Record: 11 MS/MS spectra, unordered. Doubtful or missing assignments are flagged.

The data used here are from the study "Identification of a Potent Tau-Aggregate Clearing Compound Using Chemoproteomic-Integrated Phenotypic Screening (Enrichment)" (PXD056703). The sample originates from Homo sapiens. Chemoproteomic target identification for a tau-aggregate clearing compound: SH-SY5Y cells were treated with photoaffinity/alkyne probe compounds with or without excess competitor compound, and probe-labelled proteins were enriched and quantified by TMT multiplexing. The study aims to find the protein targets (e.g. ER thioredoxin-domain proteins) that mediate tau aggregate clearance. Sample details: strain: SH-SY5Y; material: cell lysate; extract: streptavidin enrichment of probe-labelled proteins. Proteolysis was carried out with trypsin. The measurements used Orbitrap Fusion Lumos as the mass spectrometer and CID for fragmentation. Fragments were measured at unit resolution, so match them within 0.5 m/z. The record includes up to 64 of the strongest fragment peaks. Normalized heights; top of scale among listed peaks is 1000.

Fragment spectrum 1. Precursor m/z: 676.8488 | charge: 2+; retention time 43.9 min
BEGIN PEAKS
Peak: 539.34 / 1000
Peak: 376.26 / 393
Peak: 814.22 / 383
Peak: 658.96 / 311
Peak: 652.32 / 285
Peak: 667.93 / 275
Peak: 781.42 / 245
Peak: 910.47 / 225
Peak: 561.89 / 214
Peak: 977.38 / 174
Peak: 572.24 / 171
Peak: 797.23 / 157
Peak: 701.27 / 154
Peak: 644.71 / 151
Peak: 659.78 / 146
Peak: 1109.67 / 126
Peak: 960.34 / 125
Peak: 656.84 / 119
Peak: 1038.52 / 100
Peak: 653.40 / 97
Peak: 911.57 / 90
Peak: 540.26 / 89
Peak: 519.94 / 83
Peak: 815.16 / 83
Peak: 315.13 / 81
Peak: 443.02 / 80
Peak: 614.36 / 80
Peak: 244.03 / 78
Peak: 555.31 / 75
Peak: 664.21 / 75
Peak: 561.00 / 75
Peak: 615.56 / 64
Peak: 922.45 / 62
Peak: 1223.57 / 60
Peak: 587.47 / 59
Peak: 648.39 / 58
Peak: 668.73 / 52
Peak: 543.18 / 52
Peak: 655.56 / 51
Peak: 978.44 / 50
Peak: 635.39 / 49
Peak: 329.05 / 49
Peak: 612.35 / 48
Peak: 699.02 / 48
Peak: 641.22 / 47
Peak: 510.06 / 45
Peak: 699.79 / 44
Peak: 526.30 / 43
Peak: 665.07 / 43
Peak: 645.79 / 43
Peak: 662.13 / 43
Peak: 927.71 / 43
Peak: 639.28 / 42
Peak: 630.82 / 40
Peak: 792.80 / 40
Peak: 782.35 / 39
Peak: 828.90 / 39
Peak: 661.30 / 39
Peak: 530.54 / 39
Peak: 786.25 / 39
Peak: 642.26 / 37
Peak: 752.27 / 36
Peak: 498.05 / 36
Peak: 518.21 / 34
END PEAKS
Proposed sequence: NEAQEEIYK(tmt) [0.99]
Cleavages seen: 7 of 8 | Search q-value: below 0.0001 | Protein match: Nucleolar GTP-binding protein 2 (GNL2, Q13823)
Matched peaks:
244.03 b2
315.13 b3
376.26 y1
443.02 b4
519.94 y6(2+)
539.34 y2
540.26 y2 isotope
572.24 b5
635.39 y3-17
652.32 y3
653.40 y3 isotope
667.93 precursor-18(2+)
701.27 b6
781.42 y4
782.35 y4 isotope
797.23 b7-17
814.22 b7
815.16 b7 isotope
910.47 y5
911.57 y5 isotope
960.34 b8-17
977.38 b8
978.44 b8 isotope
1038.52 y6
1109.67 y7

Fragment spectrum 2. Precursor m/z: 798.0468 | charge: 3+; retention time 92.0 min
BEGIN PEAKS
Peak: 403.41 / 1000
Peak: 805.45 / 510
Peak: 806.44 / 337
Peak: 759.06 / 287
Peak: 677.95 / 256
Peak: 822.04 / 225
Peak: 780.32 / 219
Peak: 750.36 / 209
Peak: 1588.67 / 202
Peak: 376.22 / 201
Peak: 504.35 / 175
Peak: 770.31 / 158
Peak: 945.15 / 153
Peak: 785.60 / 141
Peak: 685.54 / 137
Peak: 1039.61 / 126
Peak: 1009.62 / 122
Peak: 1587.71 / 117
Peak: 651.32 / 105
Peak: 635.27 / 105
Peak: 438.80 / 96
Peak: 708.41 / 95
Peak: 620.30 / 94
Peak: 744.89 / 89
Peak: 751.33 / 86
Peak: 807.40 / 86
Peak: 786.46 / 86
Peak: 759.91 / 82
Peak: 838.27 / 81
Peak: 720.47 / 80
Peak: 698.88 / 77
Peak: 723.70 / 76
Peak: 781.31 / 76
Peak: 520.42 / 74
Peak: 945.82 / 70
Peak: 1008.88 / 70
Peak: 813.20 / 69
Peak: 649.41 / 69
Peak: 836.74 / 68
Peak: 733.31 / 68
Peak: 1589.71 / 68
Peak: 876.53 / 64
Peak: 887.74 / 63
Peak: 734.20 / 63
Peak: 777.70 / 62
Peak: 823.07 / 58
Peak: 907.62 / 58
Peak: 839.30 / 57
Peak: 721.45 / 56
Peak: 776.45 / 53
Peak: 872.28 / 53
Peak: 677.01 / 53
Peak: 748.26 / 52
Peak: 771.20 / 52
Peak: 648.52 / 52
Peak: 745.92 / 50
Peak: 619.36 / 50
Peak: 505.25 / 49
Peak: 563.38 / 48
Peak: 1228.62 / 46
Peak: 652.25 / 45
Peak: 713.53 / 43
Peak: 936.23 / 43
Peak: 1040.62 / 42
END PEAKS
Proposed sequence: YAAC(cam)NAVGQM(ox)ATDFAPGFQK(tmt) [0.90]
Cleavages seen: 8 of 19 | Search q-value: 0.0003 | Protein match: Importin-5 (IPO5, O00410)
Matched peaks:
376.22 y1
403.41 y5(2+)
438.80 y6(2+)
504.35 y2
505.25 y2 isotope
620.30 y9(2+)
651.32 y3 or b6
685.54 b13(2+)
708.41 y4
720.47 y11-18(2+)
733.31 b7-17
750.36 b7
751.33 b7 isotope
759.06 b14(2+)
785.60 b15-18(2+)
805.45 y5
806.44 y5 isotope
822.04 y13(2+)
876.53 y6
945.15 b18(2+)
1008.88 b19(2+)
1587.71 b15

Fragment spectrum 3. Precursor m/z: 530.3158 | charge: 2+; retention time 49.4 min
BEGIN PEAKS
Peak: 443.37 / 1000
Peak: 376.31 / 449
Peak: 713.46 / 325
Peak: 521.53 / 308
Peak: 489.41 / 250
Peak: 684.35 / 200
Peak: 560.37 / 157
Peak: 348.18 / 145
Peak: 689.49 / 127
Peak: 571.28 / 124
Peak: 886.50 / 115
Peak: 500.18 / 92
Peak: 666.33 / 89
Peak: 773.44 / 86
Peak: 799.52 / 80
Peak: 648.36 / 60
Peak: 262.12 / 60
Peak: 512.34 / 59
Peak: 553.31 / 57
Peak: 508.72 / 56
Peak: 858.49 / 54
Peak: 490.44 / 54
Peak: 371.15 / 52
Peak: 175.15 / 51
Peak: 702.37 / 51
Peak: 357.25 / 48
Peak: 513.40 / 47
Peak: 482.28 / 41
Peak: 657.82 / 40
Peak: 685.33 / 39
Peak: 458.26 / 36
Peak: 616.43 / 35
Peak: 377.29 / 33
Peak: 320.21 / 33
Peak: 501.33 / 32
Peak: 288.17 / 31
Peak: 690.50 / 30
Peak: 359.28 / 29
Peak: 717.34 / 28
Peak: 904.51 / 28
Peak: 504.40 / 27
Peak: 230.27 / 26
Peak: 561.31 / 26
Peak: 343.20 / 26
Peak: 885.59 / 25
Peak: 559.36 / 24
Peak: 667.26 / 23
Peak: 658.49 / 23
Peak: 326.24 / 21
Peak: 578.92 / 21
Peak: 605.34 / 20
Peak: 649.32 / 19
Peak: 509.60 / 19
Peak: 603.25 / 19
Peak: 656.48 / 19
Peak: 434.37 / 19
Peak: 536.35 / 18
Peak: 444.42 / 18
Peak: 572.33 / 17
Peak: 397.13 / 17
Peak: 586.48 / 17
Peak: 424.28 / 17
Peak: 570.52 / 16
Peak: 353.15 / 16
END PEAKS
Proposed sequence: SSPVEALK(tmt) [0.99]
Cleavages seen: 5 of 7 | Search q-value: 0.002 | Protein match: Anamorsin (CIAPIN1, Q6FI81)
Matched peaks:
175.15 b2
343.20 a4
353.15 b4-18
359.28 y1-17
371.15 b4
376.31 y1
377.29 y1 isotope
443.37 y6(2+)
482.28 b5-18
489.41 y2
490.44 y2 isotope
500.18 b5
501.33 b5 isotope
521.53 precursor-18(2+)
553.31 b6-18
560.37 y3
561.31 y3 isotope
571.28 b6
572.33 b6 isotope
666.33 b7-18
667.26 b7-18 isotope
684.35 b7
685.33 b7 isotope
689.49 y4
690.50 y4 isotope
885.59 y6

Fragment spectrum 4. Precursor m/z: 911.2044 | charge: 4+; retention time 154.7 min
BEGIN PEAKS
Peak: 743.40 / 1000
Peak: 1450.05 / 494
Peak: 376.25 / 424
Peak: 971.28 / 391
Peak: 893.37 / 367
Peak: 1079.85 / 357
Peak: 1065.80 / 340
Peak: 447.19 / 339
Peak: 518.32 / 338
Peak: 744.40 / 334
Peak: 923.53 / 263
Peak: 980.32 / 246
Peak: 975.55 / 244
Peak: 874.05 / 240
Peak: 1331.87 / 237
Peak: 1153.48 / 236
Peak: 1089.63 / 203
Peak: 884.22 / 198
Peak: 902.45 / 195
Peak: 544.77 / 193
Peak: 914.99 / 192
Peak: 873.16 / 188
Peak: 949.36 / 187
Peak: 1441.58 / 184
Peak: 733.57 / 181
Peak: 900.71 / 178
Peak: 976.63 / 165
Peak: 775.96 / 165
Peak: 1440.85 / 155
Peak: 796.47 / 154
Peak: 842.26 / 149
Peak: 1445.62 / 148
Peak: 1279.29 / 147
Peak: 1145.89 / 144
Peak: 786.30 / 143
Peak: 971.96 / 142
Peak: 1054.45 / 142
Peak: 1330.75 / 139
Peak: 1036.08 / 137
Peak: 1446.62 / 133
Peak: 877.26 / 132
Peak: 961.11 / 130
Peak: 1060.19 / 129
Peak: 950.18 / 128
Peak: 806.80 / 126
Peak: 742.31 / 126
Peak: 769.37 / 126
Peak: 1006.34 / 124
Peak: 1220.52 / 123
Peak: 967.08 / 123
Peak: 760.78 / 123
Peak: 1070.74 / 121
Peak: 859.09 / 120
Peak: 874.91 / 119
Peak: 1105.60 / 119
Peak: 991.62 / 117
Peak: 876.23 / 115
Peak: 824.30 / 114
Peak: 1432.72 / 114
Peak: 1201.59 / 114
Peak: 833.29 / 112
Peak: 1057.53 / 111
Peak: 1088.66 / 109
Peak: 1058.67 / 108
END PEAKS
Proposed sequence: (tmt)-ALESSEELLETANQTLQAM(ox)DSEDFPQAAK(tmt) with an M+1 precursor [0.90]
Cleavages seen: 13 of 28 | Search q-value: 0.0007 | Protein match: Fibronectin type III and SPRY domain-containing protein 1 (FSD1, Q9BTV5)
Matched peaks:
376.25 y1
447.19 y2
518.32 y3
742.31 y11(2+)
743.40 y5
744.40 y5 isotope
873.16 b14(2+)
923.53 b15(2+)
971.28 b16-18(2+)
975.55 b7
976.63 b7 isotope
980.32 b16(2+)
1079.85 b18(2+)
1088.66 b8
1105.60 y18(2+)
1201.59 b9
1220.52 y20(2+)
1330.75 b10
1440.85 b24-18(2+)
1450.05 b24(2+)

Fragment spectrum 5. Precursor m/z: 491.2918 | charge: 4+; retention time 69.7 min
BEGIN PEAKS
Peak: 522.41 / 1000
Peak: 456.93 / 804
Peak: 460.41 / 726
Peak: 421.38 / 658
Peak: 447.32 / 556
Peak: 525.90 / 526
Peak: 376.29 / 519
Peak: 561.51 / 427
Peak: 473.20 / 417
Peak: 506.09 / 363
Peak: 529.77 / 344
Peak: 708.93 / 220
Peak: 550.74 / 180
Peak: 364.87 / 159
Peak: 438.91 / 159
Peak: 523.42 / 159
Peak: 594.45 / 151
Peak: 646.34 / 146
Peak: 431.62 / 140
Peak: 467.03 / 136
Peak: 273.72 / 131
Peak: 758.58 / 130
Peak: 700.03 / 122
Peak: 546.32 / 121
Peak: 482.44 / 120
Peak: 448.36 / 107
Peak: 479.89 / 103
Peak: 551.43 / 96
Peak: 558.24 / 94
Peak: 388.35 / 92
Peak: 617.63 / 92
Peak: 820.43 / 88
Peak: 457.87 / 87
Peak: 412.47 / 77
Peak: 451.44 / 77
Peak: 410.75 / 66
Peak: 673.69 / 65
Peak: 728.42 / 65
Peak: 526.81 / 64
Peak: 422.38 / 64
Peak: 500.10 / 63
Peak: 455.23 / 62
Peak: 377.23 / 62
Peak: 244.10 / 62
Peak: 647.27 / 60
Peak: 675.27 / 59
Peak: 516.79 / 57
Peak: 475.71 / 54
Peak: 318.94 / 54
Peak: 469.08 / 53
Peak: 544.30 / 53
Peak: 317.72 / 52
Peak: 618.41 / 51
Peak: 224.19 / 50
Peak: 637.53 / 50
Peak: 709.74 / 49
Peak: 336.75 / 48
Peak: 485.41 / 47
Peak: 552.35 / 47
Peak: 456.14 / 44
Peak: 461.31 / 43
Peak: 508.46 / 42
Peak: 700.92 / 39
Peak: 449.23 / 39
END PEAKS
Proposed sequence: K(tmt)AEIGIAMGSGTAVAK(tmt) [0.90]; alternatively (tmt)-KAEIGIAMGSGTAVAK(tmt) [0.05]
Same sequence; the site is what is uncertain.
Cleavages seen: 11 of 15 | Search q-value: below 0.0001
Matched peaks, taking the likeliest candidate:
273.72 y3(2+)
364.87 b5(2+)
376.29 y1
377.23 y1 isotope
388.35 y6(2+)
421.38 b6(2+)
447.32 y2
448.36 y2 isotope
456.93 b7(2+)
460.41 y8(2+)
522.41 b8(2+)
525.90 y9(2+)
546.32 y3
550.74 b9(2+)
558.24 b3
561.51 y10(2+)
594.45 b10(2+)
617.63 y4 or y11(2+)
646.34 y12(2+)
700.03 b13-18(2+)
708.93 b13(2+)
728.42 b5
758.58 b14(2+) or y14-18(2+)

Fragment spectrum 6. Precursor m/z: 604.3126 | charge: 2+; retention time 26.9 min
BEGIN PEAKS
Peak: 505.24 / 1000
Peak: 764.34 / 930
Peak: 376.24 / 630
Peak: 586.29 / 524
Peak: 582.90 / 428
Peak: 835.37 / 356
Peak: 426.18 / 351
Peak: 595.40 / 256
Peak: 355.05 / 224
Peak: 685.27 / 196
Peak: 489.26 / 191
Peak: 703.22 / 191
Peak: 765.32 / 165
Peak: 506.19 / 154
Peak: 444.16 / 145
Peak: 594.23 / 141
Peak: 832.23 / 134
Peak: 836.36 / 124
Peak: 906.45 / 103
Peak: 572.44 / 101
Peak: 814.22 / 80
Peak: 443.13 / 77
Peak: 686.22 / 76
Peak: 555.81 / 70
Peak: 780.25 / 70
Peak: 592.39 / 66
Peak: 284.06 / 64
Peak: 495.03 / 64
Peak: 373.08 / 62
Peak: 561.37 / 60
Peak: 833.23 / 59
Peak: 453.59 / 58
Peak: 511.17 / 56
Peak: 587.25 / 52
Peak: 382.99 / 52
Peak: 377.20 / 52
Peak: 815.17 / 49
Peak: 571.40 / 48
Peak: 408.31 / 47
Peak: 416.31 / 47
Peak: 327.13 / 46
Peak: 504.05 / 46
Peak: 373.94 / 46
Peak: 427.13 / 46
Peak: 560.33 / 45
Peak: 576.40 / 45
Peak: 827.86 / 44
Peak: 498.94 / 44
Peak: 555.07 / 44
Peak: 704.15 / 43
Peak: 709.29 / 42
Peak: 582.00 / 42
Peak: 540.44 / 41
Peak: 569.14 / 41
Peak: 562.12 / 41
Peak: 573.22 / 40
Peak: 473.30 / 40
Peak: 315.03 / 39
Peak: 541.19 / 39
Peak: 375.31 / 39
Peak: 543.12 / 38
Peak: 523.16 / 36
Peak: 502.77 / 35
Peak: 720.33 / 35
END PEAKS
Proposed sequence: ETAAAC(cam)VEK(tmt) [0.99]
Cleavages seen: 6 of 8 | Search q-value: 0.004 | Protein match: Translin (TSN, Q15631)
Matched peaks:
284.06 b3-18
355.05 b4-18
373.08 b4
376.24 y1
377.20 y1 isotope
426.18 b5-18
427.13 b5-18 isotope
444.16 b5
489.26 y7(2+)
505.24 y2
506.19 y2 isotope
586.29 y3-18 or b6-18
595.40 precursor-18(2+)
685.27 b7-18
686.22 b7-18 isotope
703.22 b7
704.15 b7 isotope
764.34 y4
765.32 y4 isotope
814.22 b8-18
815.17 b8-18 isotope
832.23 b8
833.23 b8 isotope
835.37 y5
836.36 y5 isotope
906.45 y6

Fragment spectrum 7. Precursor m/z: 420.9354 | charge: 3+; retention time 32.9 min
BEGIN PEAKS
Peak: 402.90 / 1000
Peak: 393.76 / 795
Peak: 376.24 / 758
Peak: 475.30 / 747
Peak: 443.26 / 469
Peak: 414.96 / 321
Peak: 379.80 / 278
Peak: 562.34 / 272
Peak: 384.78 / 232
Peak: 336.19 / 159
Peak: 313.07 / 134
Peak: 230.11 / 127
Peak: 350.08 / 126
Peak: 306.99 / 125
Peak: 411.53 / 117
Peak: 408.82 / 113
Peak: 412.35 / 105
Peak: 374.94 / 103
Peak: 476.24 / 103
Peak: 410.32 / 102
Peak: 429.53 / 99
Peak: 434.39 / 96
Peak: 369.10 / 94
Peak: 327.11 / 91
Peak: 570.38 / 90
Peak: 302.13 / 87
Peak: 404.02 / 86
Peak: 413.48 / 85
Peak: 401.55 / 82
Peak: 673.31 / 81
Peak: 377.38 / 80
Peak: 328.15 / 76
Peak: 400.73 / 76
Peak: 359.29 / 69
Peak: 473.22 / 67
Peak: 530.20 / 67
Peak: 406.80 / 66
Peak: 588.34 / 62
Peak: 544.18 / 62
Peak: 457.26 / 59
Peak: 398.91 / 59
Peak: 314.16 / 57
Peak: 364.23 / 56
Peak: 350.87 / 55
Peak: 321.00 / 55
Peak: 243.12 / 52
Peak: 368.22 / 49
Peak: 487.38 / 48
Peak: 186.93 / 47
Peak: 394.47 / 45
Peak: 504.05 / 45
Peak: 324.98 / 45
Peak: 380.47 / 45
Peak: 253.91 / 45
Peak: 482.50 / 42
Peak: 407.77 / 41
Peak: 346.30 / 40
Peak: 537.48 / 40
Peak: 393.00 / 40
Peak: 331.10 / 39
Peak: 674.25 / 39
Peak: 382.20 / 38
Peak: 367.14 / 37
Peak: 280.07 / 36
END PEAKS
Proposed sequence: ADK(tmt)ELVK(tmt) [0.40]; alternatively (tmt)-ISNEVLK(tmt) [0.30]; alternatively (tmt)-NILESVK(tmt) [0.15]
Different peptides fit this precursor.
Matched peaks, taking the likeliest candidate:
186.93 b2
376.24 y1
377.38 y1 isotope
384.78 b5-18(2+)
393.76 b5(2+)
414.96 precursor-18(3+)
434.39 b6-18(2+)
443.26 b6(2+)
475.30 y2
476.24 y2 isotope
544.18 b3
570.38 y3-18
588.34 y3
673.31 b4
674.25 b4 isotope

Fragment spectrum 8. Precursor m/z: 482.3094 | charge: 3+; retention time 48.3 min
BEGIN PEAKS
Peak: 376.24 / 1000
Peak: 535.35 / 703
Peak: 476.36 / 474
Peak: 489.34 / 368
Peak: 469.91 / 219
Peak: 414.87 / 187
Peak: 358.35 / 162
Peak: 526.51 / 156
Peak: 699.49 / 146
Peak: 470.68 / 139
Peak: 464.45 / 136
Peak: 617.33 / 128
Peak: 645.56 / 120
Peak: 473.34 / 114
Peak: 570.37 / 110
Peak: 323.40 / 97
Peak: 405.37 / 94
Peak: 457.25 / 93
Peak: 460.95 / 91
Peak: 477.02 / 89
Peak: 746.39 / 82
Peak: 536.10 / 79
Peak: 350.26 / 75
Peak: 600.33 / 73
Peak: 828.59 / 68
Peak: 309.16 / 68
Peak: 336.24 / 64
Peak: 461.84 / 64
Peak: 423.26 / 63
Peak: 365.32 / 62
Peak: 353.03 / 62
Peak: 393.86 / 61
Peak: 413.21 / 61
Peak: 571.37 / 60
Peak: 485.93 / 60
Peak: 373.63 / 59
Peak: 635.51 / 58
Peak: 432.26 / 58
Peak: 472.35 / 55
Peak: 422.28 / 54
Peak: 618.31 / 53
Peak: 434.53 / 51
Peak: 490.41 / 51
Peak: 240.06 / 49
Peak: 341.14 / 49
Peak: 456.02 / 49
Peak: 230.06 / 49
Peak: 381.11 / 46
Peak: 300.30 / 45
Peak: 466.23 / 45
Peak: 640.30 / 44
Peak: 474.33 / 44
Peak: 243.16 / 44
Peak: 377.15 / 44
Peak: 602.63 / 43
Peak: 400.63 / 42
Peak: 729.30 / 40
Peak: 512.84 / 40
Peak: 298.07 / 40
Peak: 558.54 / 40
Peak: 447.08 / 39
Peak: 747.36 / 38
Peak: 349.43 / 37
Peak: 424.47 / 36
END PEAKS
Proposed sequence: VK(tmt)LEEQLK(tmt) [0.99]
Cleavages seen: 6 of 7 | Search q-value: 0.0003 | Protein match: GrpE protein homolog 1, mitochondrial (GRPEL1, Q9HAV7)
Matched peaks:
350.26 b4(2+)
376.24 y1
377.15 y1 isotope
414.87 b5(2+)
457.25 b2
469.91 b6-18(2+)
476.36 precursor-18(3+)
489.34 y2
490.41 y2 isotope
526.51 b7-18(2+)
535.35 b7(2+)
570.37 b3
600.33 y3-17
617.33 y3
618.31 y3 isotope
699.49 b4
746.39 y4
747.36 y4 isotope
828.59 b5

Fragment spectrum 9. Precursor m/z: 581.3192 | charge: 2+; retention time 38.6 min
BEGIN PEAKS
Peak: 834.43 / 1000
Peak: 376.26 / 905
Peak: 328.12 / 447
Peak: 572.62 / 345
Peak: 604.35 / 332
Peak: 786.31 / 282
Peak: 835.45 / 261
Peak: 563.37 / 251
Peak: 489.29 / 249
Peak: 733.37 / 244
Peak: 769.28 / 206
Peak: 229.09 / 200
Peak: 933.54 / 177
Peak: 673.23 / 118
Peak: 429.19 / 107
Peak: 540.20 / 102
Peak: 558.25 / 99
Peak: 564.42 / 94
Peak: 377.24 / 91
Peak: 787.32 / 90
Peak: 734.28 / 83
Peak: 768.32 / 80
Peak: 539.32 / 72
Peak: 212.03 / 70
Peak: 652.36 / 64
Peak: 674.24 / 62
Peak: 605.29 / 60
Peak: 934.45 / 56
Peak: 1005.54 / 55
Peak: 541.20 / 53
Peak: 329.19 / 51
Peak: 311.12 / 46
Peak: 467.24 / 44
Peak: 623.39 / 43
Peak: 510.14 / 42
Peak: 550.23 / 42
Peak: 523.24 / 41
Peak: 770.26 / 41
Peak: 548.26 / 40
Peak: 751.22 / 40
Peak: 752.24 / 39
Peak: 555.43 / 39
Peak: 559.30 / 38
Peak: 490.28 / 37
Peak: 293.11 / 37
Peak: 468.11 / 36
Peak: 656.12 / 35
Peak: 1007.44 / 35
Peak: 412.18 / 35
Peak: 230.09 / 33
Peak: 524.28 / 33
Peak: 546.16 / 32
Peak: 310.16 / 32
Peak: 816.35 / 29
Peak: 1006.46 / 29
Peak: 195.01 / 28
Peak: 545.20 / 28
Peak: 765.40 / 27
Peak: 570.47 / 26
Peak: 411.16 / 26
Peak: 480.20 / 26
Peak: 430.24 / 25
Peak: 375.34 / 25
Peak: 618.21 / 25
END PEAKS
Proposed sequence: NNVTEDIK(tmt) [0.99]
Cleavages seen: 6 of 7 | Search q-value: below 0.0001 | Protein match: Nesprin-2 (SYNE2, Q8WXH0)
Matched peaks:
212.03 b2-17
229.09 b2
310.16 b3-18
311.12 b3-17
328.12 b3
376.26 y1
377.24 y1 isotope
411.16 b4-18
412.18 b4-17
429.19 b4
430.24 b4 isotope
467.24 y6(2+)
489.29 y2
490.28 y2 isotope
540.20 b5-18
558.25 b5
559.30 b5 isotope
572.62 precursor-18(2+)
604.35 y3
605.29 y3 isotope
656.12 b6-17
673.23 b6
674.24 b6 isotope
733.37 y4
734.28 y4 isotope
768.32 b7-18
769.28 b7-17
770.26 b7-17 isotope
786.31 b7
787.32 b7 isotope
816.35 y5-18
834.43 y5
835.45 y5 isotope
933.54 y6
934.45 y6 isotope

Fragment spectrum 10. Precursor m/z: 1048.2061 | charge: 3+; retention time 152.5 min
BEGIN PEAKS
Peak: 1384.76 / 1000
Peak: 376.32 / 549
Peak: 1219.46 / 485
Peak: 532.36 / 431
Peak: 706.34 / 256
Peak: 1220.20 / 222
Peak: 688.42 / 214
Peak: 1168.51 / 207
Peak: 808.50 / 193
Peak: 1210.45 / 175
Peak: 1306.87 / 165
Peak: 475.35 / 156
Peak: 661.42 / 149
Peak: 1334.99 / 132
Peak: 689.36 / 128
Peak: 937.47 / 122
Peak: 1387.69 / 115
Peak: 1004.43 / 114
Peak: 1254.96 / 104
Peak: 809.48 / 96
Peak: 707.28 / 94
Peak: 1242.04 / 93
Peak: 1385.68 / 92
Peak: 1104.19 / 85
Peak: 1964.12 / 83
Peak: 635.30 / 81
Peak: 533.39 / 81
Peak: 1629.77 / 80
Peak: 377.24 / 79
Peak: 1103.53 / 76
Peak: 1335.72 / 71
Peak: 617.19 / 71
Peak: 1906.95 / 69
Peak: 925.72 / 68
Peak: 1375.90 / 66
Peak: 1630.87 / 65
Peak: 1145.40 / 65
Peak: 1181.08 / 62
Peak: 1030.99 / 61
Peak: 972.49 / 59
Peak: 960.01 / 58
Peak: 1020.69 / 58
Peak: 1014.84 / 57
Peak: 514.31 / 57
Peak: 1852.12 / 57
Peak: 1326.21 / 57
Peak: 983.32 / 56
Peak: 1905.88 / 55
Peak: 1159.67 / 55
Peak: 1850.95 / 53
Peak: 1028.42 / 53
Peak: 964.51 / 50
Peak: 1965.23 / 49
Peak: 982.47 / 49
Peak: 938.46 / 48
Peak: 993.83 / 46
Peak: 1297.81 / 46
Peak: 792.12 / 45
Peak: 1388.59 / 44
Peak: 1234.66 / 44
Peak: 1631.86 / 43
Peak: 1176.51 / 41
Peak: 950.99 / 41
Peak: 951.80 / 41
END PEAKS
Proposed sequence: GTVTYIAPPGNYDTSDVVLELEFEGVK(tmt) [0.90]
Cleavages seen: 11 of 26 | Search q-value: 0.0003 | Protein match: V-type proton ATPase catalytic subunit A (ATP6V1A, P38606)
Matched peaks:
376.32 y1
377.24 y1 isotope
475.35 y2
514.31 y3-18
532.36 y3
533.39 y3 isotope
635.30 b6
661.42 y4
688.42 b7-18
706.34 b7
707.28 b7 isotope
808.50 y5
809.48 y5 isotope
937.47 y6
938.46 y6 isotope
982.47 b19(2+)
1103.53 b21(2+)
1168.51 b22(2+)
1210.45 y20-18(2+) or y20-17(2+)
1219.46 y20(2+)
1234.66 b12
1242.04 b23(2+)
1254.96 y21(2+)
1334.99 b25(2+)
1850.95 b18
1852.12 b18 isotope
1964.12 b19
1965.23 b19 isotope

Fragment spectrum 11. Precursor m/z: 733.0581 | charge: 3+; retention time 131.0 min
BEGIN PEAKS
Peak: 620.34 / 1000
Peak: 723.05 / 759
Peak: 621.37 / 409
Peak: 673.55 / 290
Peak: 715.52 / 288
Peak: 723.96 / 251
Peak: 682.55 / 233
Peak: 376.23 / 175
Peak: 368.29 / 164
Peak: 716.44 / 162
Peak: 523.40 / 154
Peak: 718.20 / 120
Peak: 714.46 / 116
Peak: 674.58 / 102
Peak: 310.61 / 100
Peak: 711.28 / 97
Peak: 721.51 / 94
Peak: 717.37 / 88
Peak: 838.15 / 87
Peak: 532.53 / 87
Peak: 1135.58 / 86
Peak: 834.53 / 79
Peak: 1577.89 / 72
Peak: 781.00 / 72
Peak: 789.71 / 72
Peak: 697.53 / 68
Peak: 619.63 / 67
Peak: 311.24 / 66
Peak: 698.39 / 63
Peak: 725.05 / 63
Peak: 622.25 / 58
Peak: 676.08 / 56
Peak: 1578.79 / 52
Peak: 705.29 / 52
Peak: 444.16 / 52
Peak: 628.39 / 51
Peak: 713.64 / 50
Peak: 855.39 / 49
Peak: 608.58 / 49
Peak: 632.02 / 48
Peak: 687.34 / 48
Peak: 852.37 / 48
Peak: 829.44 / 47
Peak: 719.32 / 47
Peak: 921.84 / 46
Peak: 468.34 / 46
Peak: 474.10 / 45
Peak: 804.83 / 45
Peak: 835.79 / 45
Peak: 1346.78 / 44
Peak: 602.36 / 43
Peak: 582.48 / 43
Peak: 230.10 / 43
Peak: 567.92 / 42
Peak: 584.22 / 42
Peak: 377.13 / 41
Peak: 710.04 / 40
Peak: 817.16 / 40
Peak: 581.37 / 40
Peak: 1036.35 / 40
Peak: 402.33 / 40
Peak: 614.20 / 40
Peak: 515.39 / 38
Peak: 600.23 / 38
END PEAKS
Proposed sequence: EIINTYTEAVQTVDPFK(tmt) [0.99]
Cleavages seen: 8 of 16 | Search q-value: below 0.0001 | Protein match: Pre-mRNA-splicing factor SYF1 (XAB2, Q9HCS7)
Matched peaks:
310.61 y3(2+)
368.29 y4(2+)
376.23 y1
377.13 y1 isotope
468.34 y6(2+)
523.40 y2
532.53 y7(2+)
567.92 b10(2+)
602.36 y3-18
620.34 y3
621.37 y3 isotope
632.02 b11(2+)
673.55 b12-18(2+) or y10-17(2+)
723.05 b13-18(2+)
789.71 b14(2+)
834.53 y5
838.15 b15(2+)
921.84 y14(2+)
1577.89 b14
1578.79 b14 isotope